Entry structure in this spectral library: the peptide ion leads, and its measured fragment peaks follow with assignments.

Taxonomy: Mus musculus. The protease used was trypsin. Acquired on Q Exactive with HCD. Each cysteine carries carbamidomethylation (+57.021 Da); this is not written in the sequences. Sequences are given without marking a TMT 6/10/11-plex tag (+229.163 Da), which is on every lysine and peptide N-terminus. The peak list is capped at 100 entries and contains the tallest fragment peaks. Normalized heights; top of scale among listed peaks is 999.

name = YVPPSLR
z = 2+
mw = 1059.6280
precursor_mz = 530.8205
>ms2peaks
#1 [110.071,26]
#2 [112.087,86] immonium R-NH3
#3 [115.087,151]
#4 [116.071,75]
#5 [120.081,28]
#6 [136.075,36] immonium Y
#7 [136.539,18]
#8 [136.655,18]
#9 [143.081,72]
#10 [143.118,24]
#11 [156.113,57]
#12 [157.108,26] y1-H2O
#13 [158.092,139] y1-NH3
#14 [165.370,19]
#15 [169.133,24] int VP-CO
#16 [171.076,28]
#17 [173.128,17] int SL-CO
#18 [173.149,39]
#19 [175.119,771] y1
#20 [175.156,25]
#21 [176.159,38]
#22 [185.092,34] int PS
#23 [186.152,45]
#24 [188.103,26]
#25 [188.159,61]
#26 [195.112,33] int PP
#27 [197.128,24] int VP
#28 [199.071,18]
#29 [201.123,38] int SL
#30 [216.098,44]
#31 [230.170,623] cleaved tag
#32 [248.180,215]
#33 [254.149,25]
#34 [255.144,19]
#35 [257.768,18]
#36 [258.273,21]
#37 [264.133,42] int PPS-H2O
#38 [271.176,73] y2-NH3
#39 [280.165,27] int PSL-H2O
#40 [282.144,112] int PPS
#41 [288.202,72] y2
#42 [295.180,95]
#43 [298.175,27] int PSL
#44 [315.203,17]
#45 [336.616,17]
#46 [337.225,19]
#47 [337.534,20]
#48 [358.207,19] y3-NH3
#49 [365.238,224] a1
#50 [367.234,66]
#51 [375.234,20] y3
#52 [376.275,44]
#53 [392.249,21]
#54 [393.233,713] b1
#55 [395.228,77] int PPSL
#56 [412.255,114]
#57 [413.238,65]
#58 [455.261,85] y4-NH3
#59 [458.317,21]
#60 [459.289,18]
#61 [459.515,26]
#62 [464.306,183] a2
#63 [469.251,19]
#64 [472.287,63] y4
#65 [491.296,26]
#66 [492.301,999] b2
#67 [509.307,253]
#68 [515.816,24]
#69 [517.816,22]
#70 [521.815,40] p-H2O^2
#71 [534.303,21]
#72 [535.287,27]
#73 [546.298,25]
#74 [551.327,31] y5-H2O
#75 [552.313,327] y5-NH3
#76 [562.339,32]
#77 [569.339,472] y5
#78 [589.354,22] b3
#79 [651.381,22] y6-NH3
#80 [659.443,19]
#81 [659.824,20]
#82 [660.272,18]
#83 [661.504,28]
#84 [661.900,17]
#85 [668.408,186] y6
#86 [716.424,22]
#87 [745.442,28] a5
#88 [755.426,66] b5-H2O
#89 [773.438,148] b5
#90 [831.471,111]
#91 [885.486,33]
#92 [888.492,39]
#93 [902.507,184]
#94 [903.506,303]
#95 [905.517,232]
#96 [906.515,246]
#97 [1031.485,26]
#98 [1033.127,23]
#99 [1033.909,29]
#100 [1035.540,17]
END
Probability correct: 0.85
Lower-ranked matches: YVPPSIR, 0.10

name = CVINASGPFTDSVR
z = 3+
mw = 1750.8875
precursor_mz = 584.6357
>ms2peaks
#1 [101.071,37]
#2 [102.055,121]
#3 [110.071,332]
#4 [112.087,51] immonium R-NH3
#5 [115.087,40]
#6 [120.081,422] immonium F
#7 [136.075,229]
#8 [141.065,57]
#9 [153.065,40]
#10 [155.081,181] int GP
#11 [158.092,158] y1-NH3
#12 [165.373,45]
#13 [173.149,38]
#14 [175.119,465] y1
#15 [176.160,61]
#16 [185.636,54]
#17 [186.087,43] int NA
#18 [186.152,37]
#19 [217.133,295] int PF-CO
#20 [228.134,55] int IN
#21 [230.170,790] cleaved tag
#22 [231.140,286]
#23 [238.082,45]
#24 [245.128,97] int PF
#25 [248.180,658]
#26 [255.108,51]
#27 [257.160,39] y2-NH3
#28 [258.376,43]
#29 [272.171,90]
#30 [274.186,44] y2
#31 [280.168,75]
#32 [286.103,40]
#33 [287.682,184]
#34 [294.681,53]
#35 [301.678,65]
#36 [315.259,42]
#37 [336.623,39]
#38 [337.537,40]
#39 [343.207,61] y3-H2O
#40 [343.254,103]
#41 [344.192,37] y3-NH3
#42 [359.211,38]
#43 [361.219,490] y3
#44 [362.204,86] a1
#45 [376.275,393]
#46 [380.241,86]
#47 [390.200,562] b1
#48 [394.219,81]
#49 [398.259,54]
#50 [402.206,44] y7-H2O^2
#51 [411.210,107] y7^2
#52 [415.250,39]
#53 [456.338,72]
#54 [458.093,41]
#55 [458.320,36]
#56 [459.221,56] y4-NH3
#57 [459.276,52]
#58 [459.508,41]
#59 [461.200,43] int PFTD
#60 [461.274,231] a2
#61 [467.327,43]
#62 [475.343,55]
#63 [476.246,145] y4
#64 [487.306,49]
#65 [489.268,999] b2
#66 [505.318,204]
#67 [528.334,50]
#68 [531.260,56]
#69 [574.359,74] a3
#70 [577.293,449] y5
#71 [587.322,80]
#72 [588.362,73]
#73 [602.352,537] b3
#74 [616.350,52]
#75 [618.401,89]
#76 [659.867,41]
#77 [660.259,38]
#78 [661.518,39]
#79 [662.300,118]
#80 [685.404,87]
#81 [688.399,63] a4
#82 [706.349,78] y6-H2O
#83 [716.396,556] b4
#84 [724.360,366] y6
#85 [774.419,130]
#86 [775.384,48]
#87 [787.432,153] b5
#88 [821.414,271] y7
#89 [831.390,52]
#90 [874.464,86] b6
#91 [878.434,263] y8
#92 [893.491,38]
#93 [921.484,44]
#94 [931.482,62] b7
#95 [965.467,183] y9
#96 [1002.462,47]
#97 [1030.651,46]
#98 [1033.106,57]
#99 [1033.879,50]
#100 [1036.509,57] y10
END
Probability correct: 0.99

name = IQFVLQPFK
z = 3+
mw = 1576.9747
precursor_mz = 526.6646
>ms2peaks
#1 [101.071,211] immonium Q
#2 [102.055,31]
#3 [103.054,29]
#4 [110.071,403]
#5 [112.087,34]
#6 [115.086,26]
#7 [116.071,39]
#8 [120.081,937] immonium F
#9 [136.075,105]
#10 [157.132,22]
#11 [158.092,48]
#12 [159.091,28]
#13 [173.128,45]
#14 [173.149,42]
#15 [175.119,200]
#16 [175.156,41]
#17 [180.113,20]
#18 [181.097,34]
#19 [183.149,23]
#20 [185.164,29]
#21 [186.153,37]
#22 [188.159,59]
#23 [190.097,34]
#24 [208.108,30]
#25 [209.092,35]
#26 [215.139,20]
#27 [217.133,96] int PF-CO
#28 [222.163,27]
#29 [224.102,22]
#30 [225.123,20]
#31 [229.166,28]
#32 [230.170,706] cleaved tag
#33 [233.165,20]
#34 [236.159,61]
#35 [237.167,29]
#36 [242.149,83] int LQ
#37 [245.129,21] int PF
#38 [247.177,27]
#39 [248.180,825]
#40 [280.220,70]
#41 [289.206,22]
#42 [294.217,51]
#43 [305.160,47]
#44 [310.701,126] y3^2
#45 [313.242,20]
#46 [315.259,98] a1
#47 [329.754,45]
#48 [343.254,251] b1
#49 [343.751,34]
#50 [360.280,32]
#51 [365.725,70]
#52 [373.251,25]
#53 [376.275,676] y1
#54 [380.277,34]
#55 [382.254,24]
#56 [383.235,40]
#57 [387.249,71]
#58 [394.275,91]
#59 [433.295,26]
#60 [435.270,48]
#61 [436.819,45]
#62 [443.317,39] a2
#63 [450.816,81]
#64 [452.599,27]
#65 [459.767,42]
#66 [470.308,33]
#67 [471.312,752] b2
#68 [473.327,100]
#69 [480.313,28]
#70 [488.276,22]
#71 [498.338,20]
#72 [507.359,76]
#73 [523.343,424] y2
#74 [533.328,20]
#75 [539.340,21]
#76 [549.340,20]
#77 [557.882,25]
#78 [571.880,117]
#79 [590.385,249] a3
#80 [593.399,20]
#81 [617.376,40]
#82 [618.380,999] b3
#83 [620.395,742] y3
#84 [628.927,22]
#85 [677.396,28]
#86 [689.453,143] a4
#87 [710.450,74]
#88 [710.950,131]
#89 [716.448,26]
#90 [717.448,561] b4
#91 [730.442,21] y4-H2O
#92 [731.427,107] y4-NH3
#93 [763.502,27]
#94 [802.536,24] a5
#95 [830.531,129] b5
#96 [876.586,37]
#97 [892.534,23]
#98 [1033.938,21]
#99 [1262.770,21]
#100 [1263.769,30]
END
Probability correct: 0.99